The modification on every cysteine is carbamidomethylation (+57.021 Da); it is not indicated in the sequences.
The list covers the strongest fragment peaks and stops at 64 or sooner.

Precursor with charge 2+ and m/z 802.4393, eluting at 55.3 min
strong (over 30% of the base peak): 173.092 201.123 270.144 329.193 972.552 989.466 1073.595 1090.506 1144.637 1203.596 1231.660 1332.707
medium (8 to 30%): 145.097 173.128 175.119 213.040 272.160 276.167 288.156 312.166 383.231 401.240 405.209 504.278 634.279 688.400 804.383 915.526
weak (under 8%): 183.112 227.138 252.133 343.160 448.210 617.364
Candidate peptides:
1. TAVTSATGNLALVETR [99%]
Modified residues: none; Elemental formula: C67H118N20O25; Theoretical neutral mass: 1602.8577 Da; Mass error: +4.0 ppm; Explained intensity: 72%; Cleavages seen: 13 of 15; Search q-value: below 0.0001; Measured neutral mass: 1602.864 Da; Order taken from the database: T1-A2, N9-L10
Labelled peaks:
mz,ion
175.119,y1
276.167,y2
405.209,y3
504.278,y4
617.364,y5
688.400,y6
915.526,y8
972.552,y9
1073.595,y10
1144.637,y11
1231.660,y12
1332.707,y13
173.092,b2
272.160,b3
145.097,a2
173.128,int. VT-CO
183.112,int. VT-H2O
201.123,int. VT
270.144,int. VTS-H2O
288.156,int. VTS

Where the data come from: The sample originates from Microbacterium sp. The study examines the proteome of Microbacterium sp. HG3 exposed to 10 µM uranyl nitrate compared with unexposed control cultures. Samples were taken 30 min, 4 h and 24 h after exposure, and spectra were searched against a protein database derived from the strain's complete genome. Sample details: strain: HG3. Proteolysis: trypsin. Mass spectrometer used: Q Exactive HF.